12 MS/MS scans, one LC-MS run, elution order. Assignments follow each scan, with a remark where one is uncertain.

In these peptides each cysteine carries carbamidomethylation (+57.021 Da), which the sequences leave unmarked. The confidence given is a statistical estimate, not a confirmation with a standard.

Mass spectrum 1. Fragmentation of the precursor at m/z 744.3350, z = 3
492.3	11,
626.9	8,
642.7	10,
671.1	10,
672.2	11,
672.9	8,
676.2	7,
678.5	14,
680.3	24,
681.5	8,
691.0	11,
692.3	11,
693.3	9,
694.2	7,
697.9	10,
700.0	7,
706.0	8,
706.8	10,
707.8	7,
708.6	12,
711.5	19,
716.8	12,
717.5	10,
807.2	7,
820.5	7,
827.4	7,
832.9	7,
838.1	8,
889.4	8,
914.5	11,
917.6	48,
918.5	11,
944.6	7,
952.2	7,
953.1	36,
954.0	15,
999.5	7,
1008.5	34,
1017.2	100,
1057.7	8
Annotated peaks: no ion series assigned
Match: unassigned

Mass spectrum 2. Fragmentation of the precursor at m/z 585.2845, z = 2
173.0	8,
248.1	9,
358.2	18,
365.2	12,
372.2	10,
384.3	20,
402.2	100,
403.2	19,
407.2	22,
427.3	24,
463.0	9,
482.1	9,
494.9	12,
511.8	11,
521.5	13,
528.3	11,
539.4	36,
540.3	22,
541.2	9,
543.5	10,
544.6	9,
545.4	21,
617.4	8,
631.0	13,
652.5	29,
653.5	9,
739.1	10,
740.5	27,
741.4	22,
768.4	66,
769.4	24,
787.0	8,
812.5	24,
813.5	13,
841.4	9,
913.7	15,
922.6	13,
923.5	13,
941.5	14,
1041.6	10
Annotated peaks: 248.1: y2 +TK, 402.2: y4 +PG, 539.4: y5 +H, 652.5: y6 +L, 812.5: y7 +C, 941.5: y8 +E, 358.2: b3 +(fo)-SLE, 768.4: b6 +CLH, 384.3: y4-H2O, 923.5: y8-H2O, 403.2: y4 isotope, 653.5: y6 isotope, 769.4: b6 isotope, 813.5: y7 isotope
Match: (fo)-SLECLHPGTK [0.85]; or something unlisted [0.15]

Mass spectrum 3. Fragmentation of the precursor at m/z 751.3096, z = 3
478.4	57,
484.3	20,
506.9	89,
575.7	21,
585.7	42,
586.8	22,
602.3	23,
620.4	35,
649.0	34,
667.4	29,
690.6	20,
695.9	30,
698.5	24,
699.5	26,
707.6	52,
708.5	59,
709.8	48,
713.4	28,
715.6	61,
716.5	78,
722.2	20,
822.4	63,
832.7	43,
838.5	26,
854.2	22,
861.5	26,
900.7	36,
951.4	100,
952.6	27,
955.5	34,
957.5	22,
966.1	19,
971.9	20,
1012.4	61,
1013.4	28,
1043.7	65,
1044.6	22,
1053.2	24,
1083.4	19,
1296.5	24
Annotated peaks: 698.5: y6, 955.5: y8 +PC, 478.4: y8++, 1012.4: y9 +G, 506.9: y9++, 1083.4: y10 +A, 667.4: y12++ +YS, 695.9: y13++ +G, 620.4: b5, 602.3: b5-H2O, 585.7: y11++ or b10++, 1013.4: y9 isotope
Match: KEDSCQ(deam)LGYSAGPCM(ox)GMTSR [0.30]; or KEDSCQLGYSAGPCM(ox)GMTSR at M+1 [0.25]; or KEDSCQ(deam)LGYSAGPCMGM(ox)TSR [0.25]; or something unlisted [0.20]

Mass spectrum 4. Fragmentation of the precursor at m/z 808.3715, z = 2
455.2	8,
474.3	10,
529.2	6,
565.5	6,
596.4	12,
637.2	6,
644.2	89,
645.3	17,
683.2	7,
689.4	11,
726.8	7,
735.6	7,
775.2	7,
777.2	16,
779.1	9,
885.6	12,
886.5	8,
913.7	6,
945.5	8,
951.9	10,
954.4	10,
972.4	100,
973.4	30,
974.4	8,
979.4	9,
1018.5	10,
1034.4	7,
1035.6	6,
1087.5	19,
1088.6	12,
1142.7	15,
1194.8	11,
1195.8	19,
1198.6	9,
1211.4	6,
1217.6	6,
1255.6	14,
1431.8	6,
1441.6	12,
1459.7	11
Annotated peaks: 474.3: y4, 637.2: y5 +Y, 885.6: y7 +TF, 972.4: y8 +S, 1087.5: y9 +D, 1431.8: y12 +QSE, 529.2: b4, 644.2: b5 +D, 979.4: b8 +STF, 1255.6: b10 +YL, 1441.6: b12 +GE, 954.4: y8-H2O, 1198.6: y10-H2O, 645.3: b5 isotope, 886.5: y7 isotope, 973.4: y8 isotope, 1088.6: y9 isotope
Match: (fo)-RQSEDSTFYLGER [0.65]; or RQS(fo)EDSTFYLGER [0.15]; or something unlisted [0.20]

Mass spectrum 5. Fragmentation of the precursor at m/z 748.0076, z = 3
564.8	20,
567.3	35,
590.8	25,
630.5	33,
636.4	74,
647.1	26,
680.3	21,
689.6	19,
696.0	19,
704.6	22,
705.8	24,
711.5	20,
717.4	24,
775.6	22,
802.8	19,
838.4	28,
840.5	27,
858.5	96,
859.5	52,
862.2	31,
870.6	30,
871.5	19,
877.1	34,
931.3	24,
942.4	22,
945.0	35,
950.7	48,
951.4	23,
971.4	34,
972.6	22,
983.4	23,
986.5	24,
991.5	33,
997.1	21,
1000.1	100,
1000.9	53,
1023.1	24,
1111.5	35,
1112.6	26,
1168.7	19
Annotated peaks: 858.5: y8, 971.4: y9 +I, 630.5: y11++ +QC, 838.4: y15++, 567.3: b4, 983.4: b8, 1111.5: b9 +Q, 636.4: b10++ +C, 950.7: b16++, 1000.1: b17++ +V, 840.5: y8-H2O, 877.1: b15-H2O++, 859.5: y8 isotope, 1112.6: b9 isotope
Match: (fo)-KCSYTEDAQCIDGTIEVPK [0.25]; or KCS(fo)YTEDAQCIDGTIEVPK [0.05]; or something unlisted [0.70]

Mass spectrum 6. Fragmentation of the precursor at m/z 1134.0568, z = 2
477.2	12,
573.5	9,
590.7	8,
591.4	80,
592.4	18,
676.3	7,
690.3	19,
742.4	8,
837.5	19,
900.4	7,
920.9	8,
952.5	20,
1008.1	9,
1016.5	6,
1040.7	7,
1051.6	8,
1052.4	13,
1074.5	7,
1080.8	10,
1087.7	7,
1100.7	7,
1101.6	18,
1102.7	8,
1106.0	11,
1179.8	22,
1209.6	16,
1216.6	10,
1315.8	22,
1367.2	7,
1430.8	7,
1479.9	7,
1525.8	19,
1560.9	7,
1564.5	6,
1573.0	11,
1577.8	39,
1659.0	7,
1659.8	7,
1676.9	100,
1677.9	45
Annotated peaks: 591.4: y4, 690.3: y5 +V, 952.5: y7 +YV, 1051.6: y8 +V, 590.7: y9++ +E, 1525.8: y12 +CNA, 920.9: y15++ +SLD, 742.4: b7, 1016.5: b9 +CN, 1087.7: b10 +A, 1216.6: b11 +E, 1315.8: b12 +V, 1577.8: b14 +YV, 1676.9: b15 +V, 477.2: y3-NH3, 1560.9: b14-NH3, 1659.0: b15-H2O, 592.4: y4 isotope, 1677.9: b15 isotope
Match: KLGQSLDCNAEVYVVPW(diox)EK [0.40]; or something unlisted [0.60]

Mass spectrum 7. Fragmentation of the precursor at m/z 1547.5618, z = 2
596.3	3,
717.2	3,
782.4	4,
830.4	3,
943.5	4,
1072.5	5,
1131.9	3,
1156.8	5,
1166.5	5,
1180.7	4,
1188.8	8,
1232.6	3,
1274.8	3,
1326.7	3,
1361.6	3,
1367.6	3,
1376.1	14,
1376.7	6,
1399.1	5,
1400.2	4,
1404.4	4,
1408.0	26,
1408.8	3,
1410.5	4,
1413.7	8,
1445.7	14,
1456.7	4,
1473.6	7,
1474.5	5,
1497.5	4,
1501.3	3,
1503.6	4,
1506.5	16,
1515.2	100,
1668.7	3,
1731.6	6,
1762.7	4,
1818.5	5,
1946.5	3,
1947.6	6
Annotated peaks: 596.3: y5, 782.4: y7 +GE, 1166.5: y10 +HCS, 1731.6: y14, 1131.9: y18++, 1188.8: y19++ +I, 1408.0: y22++ +YCD, 717.2: b5, 830.4: b6 +I, 943.5: b7 +L, 1072.5: b8 +E, 1232.6: b9 +C, 1361.6: b10 +E, 1762.7: b13-NH3
Match: YDYCDILECEEECM(ox)HCSGENYDGK at M+2 [0.90]

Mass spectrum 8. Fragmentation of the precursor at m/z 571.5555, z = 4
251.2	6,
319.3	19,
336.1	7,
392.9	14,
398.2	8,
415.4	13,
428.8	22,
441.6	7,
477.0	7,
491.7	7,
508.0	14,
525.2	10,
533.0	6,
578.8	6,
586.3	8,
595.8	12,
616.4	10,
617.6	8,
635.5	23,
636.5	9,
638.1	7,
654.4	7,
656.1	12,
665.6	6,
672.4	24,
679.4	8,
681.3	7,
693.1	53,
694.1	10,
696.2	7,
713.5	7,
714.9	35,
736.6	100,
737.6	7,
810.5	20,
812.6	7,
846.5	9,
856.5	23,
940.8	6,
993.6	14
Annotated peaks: 856.5: y7, 428.8: y7++, 993.6: y8 +H, 635.5: y10++ +YI, 693.1: y11++ +D, 736.6: y12++ +S, 672.4: y17+++, 398.2: b3 +(fo)-LKK, 508.0: b9++, 714.9: b12++ or y18+++
Match: (fo)-LKKPVAFSDYIHPVCLPDR [0.65]; or LK(fo)KPVAFSDYIHPVCLPDR [0.10]; or LKKPVAFS(fo)DYIHPVCLPDR [0.05]; or LKK(fo)PVAFSDYIHPVCLPDR [0.05]

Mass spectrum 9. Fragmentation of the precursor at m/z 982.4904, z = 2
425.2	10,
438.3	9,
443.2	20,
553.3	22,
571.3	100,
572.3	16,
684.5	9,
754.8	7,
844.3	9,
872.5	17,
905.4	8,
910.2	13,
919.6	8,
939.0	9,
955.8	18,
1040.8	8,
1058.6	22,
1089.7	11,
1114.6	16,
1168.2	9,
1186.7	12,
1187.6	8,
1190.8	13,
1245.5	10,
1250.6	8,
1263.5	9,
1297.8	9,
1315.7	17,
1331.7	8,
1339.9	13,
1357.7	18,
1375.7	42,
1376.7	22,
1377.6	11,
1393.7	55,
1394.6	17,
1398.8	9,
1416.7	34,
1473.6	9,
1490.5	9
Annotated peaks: 571.3: y5, 684.5: y6 +L, 872.5: y8 +ST, 1058.6: y9 +W, 1186.7: y10 +Q, 1315.7: y11 +E, 1416.7: y12 +T, 1393.7: b11, 553.3: y5-H2O, 1398.8: y12-H2O, 1263.5: b10-NH3, 1375.7: b11-H2O, 1473.6: b12-NH3, 572.3: y5 isotope, 1187.6: y10 isotope, 1376.7: b11-H2O isotope, 1394.6: b11 isotope
Match: (fo)-YLDKTEQWSTLPPETK [0.45]; or YLDK(fo)TEQWSTLPPETK [0.45]

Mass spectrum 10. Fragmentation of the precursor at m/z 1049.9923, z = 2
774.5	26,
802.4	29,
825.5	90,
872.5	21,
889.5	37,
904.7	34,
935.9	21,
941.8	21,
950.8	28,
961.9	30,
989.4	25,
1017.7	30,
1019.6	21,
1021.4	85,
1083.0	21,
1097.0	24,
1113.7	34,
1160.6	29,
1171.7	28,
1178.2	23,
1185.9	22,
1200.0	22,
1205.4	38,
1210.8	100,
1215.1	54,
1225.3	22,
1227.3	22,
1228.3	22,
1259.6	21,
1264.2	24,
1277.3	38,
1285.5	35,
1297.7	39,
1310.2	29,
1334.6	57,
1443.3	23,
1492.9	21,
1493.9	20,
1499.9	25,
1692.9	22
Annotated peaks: 774.5: y6, 1113.7: y9 +PLE, 1210.8: y10 +P, 1297.7: y11 +S, 802.4: b8, 889.5: b9 +S, 1692.9: y15-H2O, 872.5: b9-NH3
Match: (fo)-SEGSSVNLSPPLEQCVPDR [0.20]; or SEGS(fo)SVNLSPPLEQCVPDR [0.05]; or SEGSS(fo)VNLSPPLEQCVPDR [0.05]; or something unlisted [0.70]

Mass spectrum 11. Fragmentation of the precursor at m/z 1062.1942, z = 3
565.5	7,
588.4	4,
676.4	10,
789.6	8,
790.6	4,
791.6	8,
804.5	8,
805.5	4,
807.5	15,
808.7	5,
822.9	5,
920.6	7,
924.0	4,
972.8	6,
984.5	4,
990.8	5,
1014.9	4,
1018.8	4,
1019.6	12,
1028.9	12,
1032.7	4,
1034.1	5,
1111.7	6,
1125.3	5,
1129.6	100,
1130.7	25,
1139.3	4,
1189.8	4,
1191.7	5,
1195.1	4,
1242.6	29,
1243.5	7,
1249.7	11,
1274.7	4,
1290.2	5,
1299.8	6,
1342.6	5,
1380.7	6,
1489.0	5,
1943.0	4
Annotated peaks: 588.4: y5, 804.5: y7 +SE, 1032.7: y9 +DI, 1129.6: y10 +P, 565.5: y10++, 1242.6: y11 +I, 1489.0: y13 +FV, 924.0: y16++ +QDD, 1189.8: y21++, 676.4: b5, 807.5: b6 +M, 1191.7: b10, 791.6: b13++ +FQD, 1943.0: b16 +DFV, 1028.9: b17++ +I, 1111.7: y10-H2O, 789.6: b6-H2O, 1019.6: b17-H2O++, 1290.2: b22-H2O++, 790.6: b6-H2O isotope, 805.5: y7 isotope, 808.7: b6 isotope, 1130.7: y10 isotope, 1243.5: y11 isotope
Match: (fo)-KKEVYMPSSIFQDDFVIPDISEPGTWK [0.35]; or something unlisted [0.65]

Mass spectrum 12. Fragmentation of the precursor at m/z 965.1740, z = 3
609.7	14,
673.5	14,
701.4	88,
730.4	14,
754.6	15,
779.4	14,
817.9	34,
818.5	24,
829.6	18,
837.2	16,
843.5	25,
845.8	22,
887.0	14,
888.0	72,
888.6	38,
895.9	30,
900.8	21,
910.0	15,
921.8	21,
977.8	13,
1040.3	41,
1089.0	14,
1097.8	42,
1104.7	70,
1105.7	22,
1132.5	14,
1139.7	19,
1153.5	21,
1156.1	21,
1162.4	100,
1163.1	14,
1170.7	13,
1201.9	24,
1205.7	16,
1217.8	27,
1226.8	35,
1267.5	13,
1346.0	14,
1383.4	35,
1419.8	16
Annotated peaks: 701.4: y7, 829.6: y8 +K, 1104.7: y11 +FGA, 1217.8: y12 +L, 609.7: y12++, 673.5: y13++ +Q, 845.8: y16++ +QSE, 910.0: y17++ +E, 1040.3: y19++ +FL, 1097.8: y20++ +D, 1162.4: y21++ +E, 817.9: y22+++ +K, 888.0: y24+++ +PI, 1419.8: b12, 895.9: b15++ +EQL, 1346.0: b24++ or y13, 1105.7: y11 isotope
Match: (fo)-GFPIKEDFLEQSEQLFGAKPVSLTGK [0.35]; or something unlisted [0.65]

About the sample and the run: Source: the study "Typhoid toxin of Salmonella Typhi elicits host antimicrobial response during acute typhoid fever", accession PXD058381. Sample from Homo sapiens. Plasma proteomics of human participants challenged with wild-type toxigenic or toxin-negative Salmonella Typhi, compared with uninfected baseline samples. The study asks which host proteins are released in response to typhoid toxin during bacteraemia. Plasma immunodepleted of 14 abundant proteins (MARS-14), acetone precipitated, S-Trap trypsin digestion; nanoLC (125 min gradient, C18) on Orbitrap Elite, label-free quantification with MaxQuant. Enzymatic digestion was performed using trypsin. Instrument = LTQ Orbitrap Elite; fragmentation = CID. Fragment tolerance: 0.5 m/z.